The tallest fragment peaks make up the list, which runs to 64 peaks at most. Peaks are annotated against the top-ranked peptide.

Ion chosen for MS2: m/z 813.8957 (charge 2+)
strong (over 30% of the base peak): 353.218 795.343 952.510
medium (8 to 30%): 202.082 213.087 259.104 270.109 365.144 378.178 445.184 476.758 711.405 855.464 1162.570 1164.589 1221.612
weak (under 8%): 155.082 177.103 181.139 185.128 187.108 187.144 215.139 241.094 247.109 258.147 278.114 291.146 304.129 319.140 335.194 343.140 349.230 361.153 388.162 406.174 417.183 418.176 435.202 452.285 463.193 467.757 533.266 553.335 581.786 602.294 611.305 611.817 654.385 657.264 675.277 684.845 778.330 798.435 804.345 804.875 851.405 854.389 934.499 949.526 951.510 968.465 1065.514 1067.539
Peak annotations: 185.128 y1, 353.218 y3, 452.285 y4, 553.335 y5, 654.385 y6, 711.405 y7, 798.435 y8, 855.464 y9, 952.510 y10, 476.758 y10++, 1067.539 y11, 1164.589 y12, 1221.612 y13, 611.305 y13++, 684.845 y14++, 202.082 b3, 259.104 b4, 406.174 b5, 463.193 b6, 675.277 b8, 934.499 y10-H2O, 467.757 y10-H2O++, 241.094 b4-H2O, 388.162 b5-H2O, 445.184 b6-H2O, 657.264 b8-H2O, 378.178 a5, 435.202 a6, 155.082 internal GP, 213.087 internal PD, 270.109 internal GPD, 319.140 internal GGGF
Match: SGGGFGPDPGSGTTVPAR(+10) (secure)
Theoretical neutral mass: 1625.7673 Da; Mass error: +5.9 ppm; Explained intensity: 70%; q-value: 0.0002; From protein: Sentrin-specific protease 3 (SENP3, Q9H4L4); Residues: 44-61

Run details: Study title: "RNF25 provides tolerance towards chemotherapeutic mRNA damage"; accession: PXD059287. This one is from Homo sapiens. Experimental condition: strain: HAP1; material: cells; dose: 5 µM; time: 4 hours; extract: diGly (ubiquitin remnant) peptide enrichment. Proteolytic enzyme: trypsin. MS/MS on Q Exactive Plus, fragmentation by HCD.